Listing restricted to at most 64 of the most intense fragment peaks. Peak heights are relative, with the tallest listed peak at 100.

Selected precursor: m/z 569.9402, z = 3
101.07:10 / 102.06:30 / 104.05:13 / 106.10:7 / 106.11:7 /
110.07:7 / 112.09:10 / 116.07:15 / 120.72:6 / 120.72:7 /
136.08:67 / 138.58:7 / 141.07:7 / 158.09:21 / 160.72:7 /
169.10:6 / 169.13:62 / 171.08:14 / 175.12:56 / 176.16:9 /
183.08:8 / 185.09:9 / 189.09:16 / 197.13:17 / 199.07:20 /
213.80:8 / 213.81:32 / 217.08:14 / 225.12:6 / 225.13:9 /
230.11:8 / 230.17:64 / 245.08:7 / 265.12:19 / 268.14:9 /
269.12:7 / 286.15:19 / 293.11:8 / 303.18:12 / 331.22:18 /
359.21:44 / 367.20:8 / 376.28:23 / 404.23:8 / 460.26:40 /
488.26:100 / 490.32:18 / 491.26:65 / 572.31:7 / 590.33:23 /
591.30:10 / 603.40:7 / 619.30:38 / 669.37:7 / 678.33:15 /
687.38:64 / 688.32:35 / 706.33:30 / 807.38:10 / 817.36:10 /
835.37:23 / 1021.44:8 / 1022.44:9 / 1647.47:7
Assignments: 101.07 [Q immonium], 102.06 [E immonium], 104.05 [M immonium], 112.09 [R-NH3 immonium], 158.09 [y1-NH3], 169.13 [internal PV-CO], 171.08 [internal ST-H2O], 175.12 [y1], 189.09 [internal ST], 197.13 [internal PV], 199.07 [internal SE-H2O], 217.08 [internal SE], 230.11 [internal TQ], 230.17 [whole tag], 286.15 [y2-NH3], 303.18 [y2], 331.22 [a1], 359.21 [b1], 404.23 [y3], 460.26 [a2], 488.26 [b2], 491.26 [y4], 572.31 [y5-H2O], 590.33 [y5], 591.30 [a3], 619.30 [b3], 669.37 [y6-H2O], 678.33 [a4], 687.38 [y6], 688.32 [b4-H2O], 706.33 [b4], 807.38 [a5], 817.36 [b5-H2O], 835.37 [b5], 1021.44 [b7], 1022.44 [b7 13C]
Best hit: (tmt)-EEMSEADPVSTQR (secure, 99%)
Mods: a TMT 6/10/11-plex tag on the N-terminus
Formula: C66[13C]4H115N18[15N]O28S
Monoisotopic mass: 1706.7984 Da
Explained intensity: 74%
Neutral mass: 1706.799 Da

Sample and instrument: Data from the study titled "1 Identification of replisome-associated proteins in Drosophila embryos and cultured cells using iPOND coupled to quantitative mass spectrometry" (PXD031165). Material from Drosophila melanogaster was analysed. Experimental condition: material: whole embryos; time: 3-5 h after egg laying (post-MZT); extract: iPOND streptavidin pull-down of EdU-labelled nascent chromatin; multiplexed conditions: EdU pulse and thymidine chase replicates. The proteins had been digested by trypsin. Acquired with HCD fragmentation.